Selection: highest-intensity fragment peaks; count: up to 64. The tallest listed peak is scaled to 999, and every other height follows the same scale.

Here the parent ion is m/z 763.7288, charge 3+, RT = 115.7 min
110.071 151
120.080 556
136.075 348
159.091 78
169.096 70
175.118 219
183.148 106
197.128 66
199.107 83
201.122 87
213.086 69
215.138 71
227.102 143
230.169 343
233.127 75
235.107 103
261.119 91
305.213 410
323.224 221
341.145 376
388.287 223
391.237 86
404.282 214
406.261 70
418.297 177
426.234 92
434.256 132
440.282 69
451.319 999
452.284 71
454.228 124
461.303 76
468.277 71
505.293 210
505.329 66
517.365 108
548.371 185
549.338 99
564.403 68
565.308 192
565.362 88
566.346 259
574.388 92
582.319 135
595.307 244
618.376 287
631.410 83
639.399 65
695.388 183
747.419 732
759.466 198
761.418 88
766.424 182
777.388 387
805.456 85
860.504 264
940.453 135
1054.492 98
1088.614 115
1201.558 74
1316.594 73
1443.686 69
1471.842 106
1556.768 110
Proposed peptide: (+304.21)-EALELLDFNYPDQYVR
Certainty: 0.99
Formula: C99[13C]7H158N22[15N]2O32
Theoretical neutral mass: 2288.1650 Da
Error: -0.2 ppm
Matched intensity: 42%
Bond coverage: 12 of 15
Measured neutral mass: 2288.165 Da
Identified fragments: 120.080 imm F, 136.075 imm Y, 175.118 y1+, 305.213 whole tag, 341.145 PDQ internal, 406.261 a1+, 434.256 b1+, 505.293 b2+, 565.308 y4+, 618.376 b3+, 747.419 b4+, 777.388 y6+, 860.504 b5+, 940.453 y7+, 1054.492 y8+, 1088.614 b7+, 1201.558 y9+, 1316.594 y10+

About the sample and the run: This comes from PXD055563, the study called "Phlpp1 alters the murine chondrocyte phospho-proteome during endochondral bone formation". Sample source (organism): Mus musculus. Sample details: material: chondrocytes; extract: total protein (unenriched); fraction: 12. Enzyme used for proteolysis: trypsin. MS used: Orbitrap Fusion Lumos.